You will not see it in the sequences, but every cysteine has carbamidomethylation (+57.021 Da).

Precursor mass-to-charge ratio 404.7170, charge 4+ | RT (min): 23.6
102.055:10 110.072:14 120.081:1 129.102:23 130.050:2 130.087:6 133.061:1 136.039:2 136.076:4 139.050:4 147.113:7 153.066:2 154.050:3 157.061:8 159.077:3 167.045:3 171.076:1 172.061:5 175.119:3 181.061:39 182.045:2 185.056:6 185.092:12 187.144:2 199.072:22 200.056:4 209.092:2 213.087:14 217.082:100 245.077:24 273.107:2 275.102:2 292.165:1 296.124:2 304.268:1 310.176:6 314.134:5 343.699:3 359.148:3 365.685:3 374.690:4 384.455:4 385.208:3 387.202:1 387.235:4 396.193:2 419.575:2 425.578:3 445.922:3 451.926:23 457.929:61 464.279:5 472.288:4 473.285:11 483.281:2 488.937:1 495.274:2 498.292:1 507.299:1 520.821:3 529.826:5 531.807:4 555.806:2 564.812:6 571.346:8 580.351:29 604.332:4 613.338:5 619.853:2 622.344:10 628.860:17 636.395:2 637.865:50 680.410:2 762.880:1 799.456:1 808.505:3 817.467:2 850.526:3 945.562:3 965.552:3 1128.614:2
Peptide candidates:
  DEPDTLHTRLKYK (high)
Modified residues: none | Precursor error: +1.4 ppm | Share of listed intensity explained: 65% | Bond coverage: 8 of 12 | Source protein: Desmocollin-1 (DSC1, Q08554) | Protein positions: 270-282 | Taxon: Homo sapiens | Measured neutral mass: 1614.839 Da
Peak identities: 147.113 y1, 310.176 y2, 808.505 y6, 945.562 y7, 473.285 y7++, 529.826 y8++, 580.351 y9++, 387.235 y9+++, 637.865 y10++, 425.578 y10+++, 457.929 y11+++, 343.699 y11++++, 245.077 b2, 129.102 y1-H2O, 130.087 y1-NH3, 292.165 y2-H2O, 464.279 y7-H2O++, 520.821 y8-H2O++, 571.346 y9-H2O++, 628.860 y10-H2O++, 217.082 a2, 314.134 a3, 185.092 int. PD-CO, 213.087 int. PD, 102.055 imm(E), 110.072 imm(H), 136.076 imm(Y)

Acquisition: Biological source: Homo sapiens. Sample details: strain: U2OS; material: cells; extract: SUMO-modified peptides enriched; method: Q Exactive HF, fractionated; fraction: fraction 3. Ions fragmented via HCD.